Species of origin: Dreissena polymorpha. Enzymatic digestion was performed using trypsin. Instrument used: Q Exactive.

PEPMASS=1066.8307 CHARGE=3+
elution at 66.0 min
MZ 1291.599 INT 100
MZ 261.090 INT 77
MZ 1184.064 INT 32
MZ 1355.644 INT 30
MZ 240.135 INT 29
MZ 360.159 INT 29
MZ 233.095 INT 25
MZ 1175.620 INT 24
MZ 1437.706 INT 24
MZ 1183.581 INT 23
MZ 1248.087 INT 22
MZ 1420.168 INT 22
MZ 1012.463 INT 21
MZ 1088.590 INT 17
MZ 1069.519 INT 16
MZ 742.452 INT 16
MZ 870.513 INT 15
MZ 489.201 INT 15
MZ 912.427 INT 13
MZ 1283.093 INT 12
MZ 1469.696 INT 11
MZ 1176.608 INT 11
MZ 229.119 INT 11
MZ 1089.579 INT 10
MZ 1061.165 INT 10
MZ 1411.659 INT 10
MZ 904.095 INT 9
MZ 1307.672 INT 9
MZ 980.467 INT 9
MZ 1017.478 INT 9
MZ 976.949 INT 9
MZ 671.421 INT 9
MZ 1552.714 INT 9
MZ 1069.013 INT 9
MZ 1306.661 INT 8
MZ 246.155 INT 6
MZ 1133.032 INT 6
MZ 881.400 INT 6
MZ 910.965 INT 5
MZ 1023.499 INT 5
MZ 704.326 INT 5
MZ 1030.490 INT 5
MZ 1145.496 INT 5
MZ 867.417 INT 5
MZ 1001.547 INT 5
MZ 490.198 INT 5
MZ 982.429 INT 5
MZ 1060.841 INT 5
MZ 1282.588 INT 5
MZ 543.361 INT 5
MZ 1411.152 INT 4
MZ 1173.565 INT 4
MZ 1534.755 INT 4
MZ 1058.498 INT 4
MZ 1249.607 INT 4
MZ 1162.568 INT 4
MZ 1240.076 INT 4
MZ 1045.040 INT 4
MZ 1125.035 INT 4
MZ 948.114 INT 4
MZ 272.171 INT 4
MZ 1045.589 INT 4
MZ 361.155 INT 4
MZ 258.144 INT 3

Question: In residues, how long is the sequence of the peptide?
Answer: Its length is 28 residues.

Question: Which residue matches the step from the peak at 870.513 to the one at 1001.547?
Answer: The gap amounts to 131.034; the matching residue is methionine (M) at residue mass 131.040.

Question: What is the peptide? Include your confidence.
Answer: MEVEKSETQLAERDDMMSSMQAQLALAR
Certainty: firm, 99%

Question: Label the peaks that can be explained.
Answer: y23(2+) 1291.599 | b2 261.090 | y24(2+) 1355.644 | internal-EK-H2O 240.135 | b3 360.159 | a2 233.095 | y11 1175.620 | y13 1437.706 | y22(2+) 1248.087 | y25(2+) 1420.168 | y18(2+) 1012.463 | y10 1088.590 | y19(2+) 13C 1069.519 | y7 742.452 | y8 870.513 | b4 489.201 | y16(2+) 912.427 | y23-NH3(2+) 1283.093 | y26(2+) 1469.696 | internal-EV 229.119 | parent-NH3(3+) 1061.165 | y25-NH3(2+) 1411.659 | y12 13C 1307.672 | y17(2+) 976.949 | y6 671.421 | y14 1552.714 | y19(2+) 1069.013 | y12 1306.661 | y2 246.155 | y20(2+) 1133.032 | b15(2+) 881.400 | b6 704.326 | y9 1001.547 | parent-H2O(3+) 1060.841 | y23-H2O(2+) 1282.588 | y5 543.361 | y25-H2O(2+) 1411.152 | internal-EK 258.144